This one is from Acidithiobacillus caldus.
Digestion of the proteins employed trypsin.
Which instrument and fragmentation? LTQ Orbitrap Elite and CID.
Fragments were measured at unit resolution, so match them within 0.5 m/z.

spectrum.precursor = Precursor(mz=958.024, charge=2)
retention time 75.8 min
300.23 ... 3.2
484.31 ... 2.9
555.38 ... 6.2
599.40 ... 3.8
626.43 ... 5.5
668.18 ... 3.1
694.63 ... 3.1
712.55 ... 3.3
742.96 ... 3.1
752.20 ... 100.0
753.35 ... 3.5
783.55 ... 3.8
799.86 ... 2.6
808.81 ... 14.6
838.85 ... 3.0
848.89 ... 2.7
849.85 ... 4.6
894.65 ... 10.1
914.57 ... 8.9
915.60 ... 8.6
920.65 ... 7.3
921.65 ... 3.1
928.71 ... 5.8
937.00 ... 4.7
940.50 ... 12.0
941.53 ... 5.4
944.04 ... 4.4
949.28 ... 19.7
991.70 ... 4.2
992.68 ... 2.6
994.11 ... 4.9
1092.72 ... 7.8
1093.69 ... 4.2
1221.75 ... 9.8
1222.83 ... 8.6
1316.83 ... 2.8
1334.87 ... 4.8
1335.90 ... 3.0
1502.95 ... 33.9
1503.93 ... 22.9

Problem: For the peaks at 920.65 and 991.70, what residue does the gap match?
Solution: The difference is 71.05, which corresponds to alanine (A), residue mass 71.04.

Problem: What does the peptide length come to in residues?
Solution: It contains 18 residues.

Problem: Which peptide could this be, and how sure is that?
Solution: EGIIPALETAHALAYAFK
ID confidence: 99%

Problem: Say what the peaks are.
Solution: 599.40 is y_5; 712.55 is y_6; 783.55 is y_7; 920.65 is y_8; 991.70 is y_9; 1092.72 is y_10; 1221.75 is y_11; 1334.87 is y_12; 668.18 is y_12^2; 1502.95 is y_14; 752.20 is y_14^2; 808.81 is y_15^2; 300.23 is b_3; 949.28 is precursor-18^2; 921.65 is y_8 iso1; 992.68 is y_9 iso1; 1093.69 is y_10 iso1; 1222.83 is y_11 iso1; 1335.90 is y_12 iso1; 1503.93 is y_14 iso1

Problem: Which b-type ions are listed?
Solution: b3.

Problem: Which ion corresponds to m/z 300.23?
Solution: m/z 300.23 corresponds to b_3, i.e. the first 3 residues (EGI), charge 1+.

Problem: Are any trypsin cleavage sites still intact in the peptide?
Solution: Zero missed sites.